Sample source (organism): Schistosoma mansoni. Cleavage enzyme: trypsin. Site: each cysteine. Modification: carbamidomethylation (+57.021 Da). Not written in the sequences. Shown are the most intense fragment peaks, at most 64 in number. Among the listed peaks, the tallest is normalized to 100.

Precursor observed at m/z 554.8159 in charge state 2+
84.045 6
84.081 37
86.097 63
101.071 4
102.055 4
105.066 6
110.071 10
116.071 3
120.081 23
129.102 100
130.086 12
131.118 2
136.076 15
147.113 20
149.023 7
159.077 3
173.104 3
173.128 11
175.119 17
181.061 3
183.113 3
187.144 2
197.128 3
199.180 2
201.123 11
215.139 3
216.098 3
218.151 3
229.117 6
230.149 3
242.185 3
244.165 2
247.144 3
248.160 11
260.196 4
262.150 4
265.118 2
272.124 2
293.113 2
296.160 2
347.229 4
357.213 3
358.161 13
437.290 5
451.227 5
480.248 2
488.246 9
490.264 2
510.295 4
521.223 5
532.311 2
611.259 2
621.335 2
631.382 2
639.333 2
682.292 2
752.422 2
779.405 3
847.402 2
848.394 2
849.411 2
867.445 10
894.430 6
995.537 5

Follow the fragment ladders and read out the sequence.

A neutral mass of 1107.617 Da follows from the precursor at m/z 554.8159 with charge 2+.

From a start of water plus a proton (19.018), the y ions read from the C-terminal end:
y1 147.113: +128.095 = K
y2 248.160: +101.047 = T
y3 347.229: +99.069 = V
y4 510.295: +163.066 = Y
y5 639.333: +129.038 = E
y6 752.422: +113.089 = L/I
y7 867.445: +115.023 = D
y8 995.537: +128.092 = K
Going from the last y ion to the whole peptide (MH+): 113.09 = L/I

Start at 1.007 (a proton) and follow the b series from the N-terminus:
b2 242.185: +241.178 = possibly K + L/I
b3 357.213: +115.028 = D

Calculated mass 1107.618 Da; matched peptide LKDIEYVTK. The ladders do not distinguish L from I.

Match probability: 99%
Annotated peaks: 147.113 (y1 +K), 248.160 (y2 +T), 347.229 (y3 +V), 510.295 (y4 +Y), 639.333 (y5 +E), 752.422 (y6 +I), 867.445 (y7 +D), 995.537 (y8 +K), 242.185 (b2 +LK), 357.213 (b3 +D), 129.102 (y1-18), 130.086 (y1-17), 230.149 (y2-18), 358.161 (internal-DIE), 521.223 (internal-DIEY), 84.045 (Imm-E-18), 84.081 (Imm-K-17), 86.097 (Imm-L/I), 102.055 (Imm-E), 136.076 (Imm-Y)